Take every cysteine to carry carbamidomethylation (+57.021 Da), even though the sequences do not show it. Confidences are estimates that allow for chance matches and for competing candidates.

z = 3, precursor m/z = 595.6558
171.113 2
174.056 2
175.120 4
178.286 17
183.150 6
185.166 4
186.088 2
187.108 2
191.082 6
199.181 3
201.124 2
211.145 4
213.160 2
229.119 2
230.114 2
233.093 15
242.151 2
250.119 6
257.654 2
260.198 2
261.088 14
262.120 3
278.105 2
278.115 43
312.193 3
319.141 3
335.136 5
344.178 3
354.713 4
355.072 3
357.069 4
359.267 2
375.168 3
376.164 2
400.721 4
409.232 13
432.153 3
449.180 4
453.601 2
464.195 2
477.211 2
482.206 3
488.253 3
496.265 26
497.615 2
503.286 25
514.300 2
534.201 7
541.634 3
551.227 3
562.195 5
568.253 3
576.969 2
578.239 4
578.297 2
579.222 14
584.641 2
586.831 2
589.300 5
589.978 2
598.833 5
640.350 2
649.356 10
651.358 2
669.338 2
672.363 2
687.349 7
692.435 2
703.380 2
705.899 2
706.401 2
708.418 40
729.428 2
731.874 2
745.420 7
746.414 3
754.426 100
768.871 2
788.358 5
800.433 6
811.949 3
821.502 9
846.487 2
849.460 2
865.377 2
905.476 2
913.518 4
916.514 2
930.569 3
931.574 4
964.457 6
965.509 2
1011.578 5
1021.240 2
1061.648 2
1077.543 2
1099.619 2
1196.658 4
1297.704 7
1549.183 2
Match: YNPLTGQW[Trp->Kynurenin]ILVSPHR, 0.90
Mods: oxidation to kynurenine on W8
Error: +4.8 ppm
Matched intensity: 66%
Bonds covered: 10 of 14
Protein: Galactose-1-phosphate uridylyltransferase (galT, P09148)
Protein positions: 14-28
Organism: Escherichia coli
Neutral mass: 1783.946 Da
Order taken from the database: Y1-N2, G6-Q7, L10-V11, P13-H14
Annotation: 754.426 [y13^2], 278.115 [b2], 708.418 [y6], 496.265 [y4], 503.286 [y13^3], 261.088 [b2-NH3], 409.232 [y3], 649.356 [y11^2], 821.502 [y7], 687.349 [int. PLTGQW[Trp->Kynurenin]], 1297.704 [y11], 745.420 [y13-H2O^2], 183.150 [int. PL-CO], 964.457 [b8], 250.119 [a2], 1011.578 [y8], 589.300 [b5], 598.833 [y10^2], 175.120 [y1], 185.166 [int. LV-CO], 211.145 [int. PL], 354.713 [y6^2], 1196.658 [y10], 312.193 [int. PLT], 488.253 [b4], 319.141 [int. QW[Trp->Kynurenin]], 375.168 [b3], 640.350 [y11-H2O^2], 706.401 [y12^2 isotope], 213.160 [int. LV], 705.899 [y12^2], 477.211 [int. TGQW[Trp->Kynurenin]], 589.978 [parent-NH3^3], 1077.543 [b9], 376.164 [int. GQW[Trp->Kynurenin]], 186.088 [int. GQ], 187.108 [int. VS]

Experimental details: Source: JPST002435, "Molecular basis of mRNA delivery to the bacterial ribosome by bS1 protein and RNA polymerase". This sample is of Escherichia coli origin. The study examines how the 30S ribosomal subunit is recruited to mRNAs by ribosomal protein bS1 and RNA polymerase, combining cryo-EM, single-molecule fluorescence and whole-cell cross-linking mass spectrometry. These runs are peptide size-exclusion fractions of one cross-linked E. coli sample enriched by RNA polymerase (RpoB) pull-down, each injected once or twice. The sample: fraction: peptide SEC fraction 11. The peptides come from proteins digested with trypsin. Precursors were fragmented using HCD; instrument: Orbitrap Fusion Lumos.